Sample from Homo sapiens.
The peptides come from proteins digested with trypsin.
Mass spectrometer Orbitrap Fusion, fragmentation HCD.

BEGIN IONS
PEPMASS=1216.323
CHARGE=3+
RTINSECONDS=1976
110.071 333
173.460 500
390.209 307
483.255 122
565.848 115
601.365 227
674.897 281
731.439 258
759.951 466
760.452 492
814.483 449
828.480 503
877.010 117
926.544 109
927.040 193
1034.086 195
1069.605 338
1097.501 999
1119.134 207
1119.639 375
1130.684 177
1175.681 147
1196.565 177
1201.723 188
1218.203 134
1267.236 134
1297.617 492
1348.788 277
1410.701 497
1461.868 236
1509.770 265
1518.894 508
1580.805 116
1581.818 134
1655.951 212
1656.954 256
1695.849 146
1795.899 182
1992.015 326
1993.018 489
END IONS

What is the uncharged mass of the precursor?
The expression (m/z − 1.00728) × 3 evaluates to 3645.947 Da.

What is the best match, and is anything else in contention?
(+229.16)-LK(+229.16)ETAEAFLGHPVTNAVITVPAYFNDSQR
Reliability: very high

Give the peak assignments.
- 390.209: y3+
- 1097.501: y9+
- 1196.565: y10+
- 1297.617: y11+
- 1410.701: y12+
- 1509.770: y13+
- 1580.805: y14+
- 1795.899: y16+
- 1992.015: y18+
- 1130.684: b6+
- 565.848: b6++
- 1201.723: b7+
- 601.365: b7++
- 1348.788: b8+
- 674.897: b8++
- 1461.868: b9+
- 731.439: b9++
- 1518.894: b10+
- 759.951: b10++
- 1655.951: b11+
- 828.480: b11++
- 877.010: b12++
- 926.544: b13++
- 1034.086: b15++
- 1069.605: b16++
- 1119.134: b17++
- 1175.681: b18++
- 1267.236: b20-NH3++
- 483.255: int PVTNA
- 110.071: immonium H
- 760.452: b10++ isotope
- 927.040: b13++ isotope
- 1119.639: b17++ isotope
- 1581.818: y14+ isotope
- 1656.954: b11+ isotope
- 1993.018: y18+ isotope

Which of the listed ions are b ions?
b6, b7, b8, b9, b10, b11, b12, b13, b15, b16, b17 and b18.

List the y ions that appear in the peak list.
y3, y9, y10, y11, y12, y13, y14, y16 and y18.

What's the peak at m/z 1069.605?
m/z 1069.605, ion b16++, the first 16 residues (LKETAEAFLGHPVTNA), charge 2+.